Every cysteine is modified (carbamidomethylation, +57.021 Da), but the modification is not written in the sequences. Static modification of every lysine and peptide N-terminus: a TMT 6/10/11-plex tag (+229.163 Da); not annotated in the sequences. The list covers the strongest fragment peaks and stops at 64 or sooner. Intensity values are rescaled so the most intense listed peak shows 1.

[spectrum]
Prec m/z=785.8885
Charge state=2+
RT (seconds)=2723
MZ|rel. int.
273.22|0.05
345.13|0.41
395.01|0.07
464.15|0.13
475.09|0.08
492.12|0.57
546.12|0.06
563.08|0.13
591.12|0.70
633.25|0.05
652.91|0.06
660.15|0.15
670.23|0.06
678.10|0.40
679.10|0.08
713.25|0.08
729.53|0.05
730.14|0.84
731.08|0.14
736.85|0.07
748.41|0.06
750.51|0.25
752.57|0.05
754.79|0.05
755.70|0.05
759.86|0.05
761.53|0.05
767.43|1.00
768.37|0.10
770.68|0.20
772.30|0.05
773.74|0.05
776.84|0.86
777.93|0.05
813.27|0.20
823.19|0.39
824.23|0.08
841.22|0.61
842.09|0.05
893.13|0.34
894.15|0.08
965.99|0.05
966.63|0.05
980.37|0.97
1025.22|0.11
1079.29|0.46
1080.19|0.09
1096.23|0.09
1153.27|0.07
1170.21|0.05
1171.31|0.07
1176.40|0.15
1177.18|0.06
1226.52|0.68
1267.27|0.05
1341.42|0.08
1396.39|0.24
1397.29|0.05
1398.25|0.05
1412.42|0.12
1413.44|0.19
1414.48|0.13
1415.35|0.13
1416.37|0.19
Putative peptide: DFVSYPSAGNER
Match probability: 99%
Mods: only the fixed ones; Precursor mass error: -0.1 ppm; Source protein: Tubby-related protein 4 (Tulp4, Q9JIL5); Precursor neutral mass: 1569.762 Da; Order not fixed by the main ion series: none
Labelled peaks: 475.09 -> y4, 546.12 -> y5, 633.25 -> y6, 730.14 -> y7, 893.13 -> y8, 980.37 -> y9, 1079.29 -> y10, 1226.52 -> y11, 345.13 -> b1, 492.12 -> b2, 591.12 -> b3, 678.10 -> b4, 841.22 -> b5, 1025.22 -> b7, 1096.23 -> b8, 1153.27 -> b9, 1267.27 -> b10, 1396.39 -> b11, 713.25 -> y7-NH3, 660.15 -> b4-H2O, 823.19 -> b5-H2O, 464.15 -> a2, 563.08 -> a3, 813.27 -> a5, 776.84 -> p-H2O++, 679.10 -> b4 iso1, 731.08 -> y7 iso1, 824.23 -> b5-H2O iso1, 842.09 -> b5 iso1, 894.15 -> y8 iso1, 1080.19 -> y10 iso1, 1397.29 -> b11 iso1

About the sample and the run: The sample under study is from Mus musculus. Cleavage enzyme: trypsin. How were the ions fragmented? By CID. Fragment tolerance: 0.5 m/z.